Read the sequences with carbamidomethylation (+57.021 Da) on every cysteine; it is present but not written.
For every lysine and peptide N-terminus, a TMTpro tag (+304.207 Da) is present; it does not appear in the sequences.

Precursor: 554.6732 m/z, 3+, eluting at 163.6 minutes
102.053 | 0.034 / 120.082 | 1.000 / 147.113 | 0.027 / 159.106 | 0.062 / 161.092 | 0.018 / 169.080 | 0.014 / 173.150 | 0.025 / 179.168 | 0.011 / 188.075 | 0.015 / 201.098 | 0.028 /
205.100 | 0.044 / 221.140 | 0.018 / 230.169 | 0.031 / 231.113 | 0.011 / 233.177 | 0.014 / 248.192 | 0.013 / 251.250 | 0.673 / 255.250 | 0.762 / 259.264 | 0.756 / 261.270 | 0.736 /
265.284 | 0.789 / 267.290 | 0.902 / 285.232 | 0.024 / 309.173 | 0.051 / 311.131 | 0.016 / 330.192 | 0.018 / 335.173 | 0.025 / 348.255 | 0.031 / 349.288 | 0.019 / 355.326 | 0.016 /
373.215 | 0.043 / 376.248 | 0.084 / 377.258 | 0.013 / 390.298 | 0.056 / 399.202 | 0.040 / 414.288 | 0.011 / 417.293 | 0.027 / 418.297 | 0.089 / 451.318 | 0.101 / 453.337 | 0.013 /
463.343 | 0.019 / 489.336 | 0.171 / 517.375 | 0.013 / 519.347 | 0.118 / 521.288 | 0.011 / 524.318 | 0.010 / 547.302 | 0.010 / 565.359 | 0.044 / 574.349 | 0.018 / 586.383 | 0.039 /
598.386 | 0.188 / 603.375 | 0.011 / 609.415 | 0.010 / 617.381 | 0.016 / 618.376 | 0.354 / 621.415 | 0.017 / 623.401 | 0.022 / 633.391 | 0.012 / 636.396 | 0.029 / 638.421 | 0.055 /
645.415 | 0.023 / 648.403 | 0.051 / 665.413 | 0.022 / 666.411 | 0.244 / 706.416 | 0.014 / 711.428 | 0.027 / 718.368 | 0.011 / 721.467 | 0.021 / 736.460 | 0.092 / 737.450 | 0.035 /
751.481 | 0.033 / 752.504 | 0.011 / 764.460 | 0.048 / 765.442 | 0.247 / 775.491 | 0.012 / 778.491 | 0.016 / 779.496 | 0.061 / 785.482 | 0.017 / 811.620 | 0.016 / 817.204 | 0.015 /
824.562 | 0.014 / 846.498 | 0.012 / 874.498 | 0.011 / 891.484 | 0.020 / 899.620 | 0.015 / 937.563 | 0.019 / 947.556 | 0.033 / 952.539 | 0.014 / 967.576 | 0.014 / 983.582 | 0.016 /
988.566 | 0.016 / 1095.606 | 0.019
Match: AIEFLSVFK
Estimated probability: 98%
Chemical formula: C68[13C]14H130N12[15N]4O19 | Precursor error: -4.3 ppm | Bond coverage: 6 of 8 | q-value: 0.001 | Source protein: tRNA (guanine(37)-N1)-methyltransferase (Trmt5, A0A8C2QKM2) | Residues: 390-398 | Protein's organism: Cricetulus griseus | Precursor neutral mass: 1660.998 Da | Residues the ladder does not order: L5-V7
Annotated peaks: 451.318 (y1 +K), 598.386 (y2 +F), 376.248 (b1 +A), 489.336 (b2 +I), 618.376 (b3 +E), 765.442 (b4 +F), 947.556 (b6-H2O), 348.255 (a1), 737.450 (a4), 102.053 (E immonium), 120.082 (F immonium)

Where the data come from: Source species: Cricetulus griseus. Experimental condition: run type: fraction series; strain: CHO-K1 GS; material: cells; extract: tryptic peptides, high pH reversed-phase fraction; fraction: fraction 4. The proteins had been digested by trypsin. Acquisition was done on timsTOF Pro.